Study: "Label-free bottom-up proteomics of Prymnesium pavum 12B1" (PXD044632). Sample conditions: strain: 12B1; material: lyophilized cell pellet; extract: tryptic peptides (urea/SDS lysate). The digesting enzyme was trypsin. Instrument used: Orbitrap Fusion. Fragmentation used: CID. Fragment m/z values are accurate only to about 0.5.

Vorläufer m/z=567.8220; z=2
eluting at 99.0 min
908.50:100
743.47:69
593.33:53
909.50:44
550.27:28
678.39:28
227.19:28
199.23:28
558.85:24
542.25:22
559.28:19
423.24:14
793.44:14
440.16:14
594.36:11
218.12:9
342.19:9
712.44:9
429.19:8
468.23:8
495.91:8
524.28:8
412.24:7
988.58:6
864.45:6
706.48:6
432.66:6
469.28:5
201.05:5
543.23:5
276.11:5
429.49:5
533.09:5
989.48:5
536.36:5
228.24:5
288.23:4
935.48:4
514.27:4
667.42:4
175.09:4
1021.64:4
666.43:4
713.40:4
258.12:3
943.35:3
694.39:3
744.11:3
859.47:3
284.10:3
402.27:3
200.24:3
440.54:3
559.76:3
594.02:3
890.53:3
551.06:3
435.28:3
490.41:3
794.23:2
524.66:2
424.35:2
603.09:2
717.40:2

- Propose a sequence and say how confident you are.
  1. LLDSLGLFEK, probability 0.99

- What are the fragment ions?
  199.23: a2; 227.19: b2; 258.12: y2-H2O; 276.11: y2; 342.19: b3; 423.24: y3; 424.35: y3 isotope; 429.19: b4; 524.28: b5-H2O; 536.36: y4; 542.25: b5; 543.23: b5 isotope; 558.85: precursor-H2O++; 593.33: y5; 694.39: b7-H2O; 706.48: y6; 712.44: b7; 713.40: b7 isotope; 793.44: y7; 859.47: b8; 890.53: y8-H2O; 908.50: y8; 909.50: y8 isotope; 988.58: b9; 989.48: b9 isotope; 1021.64: y9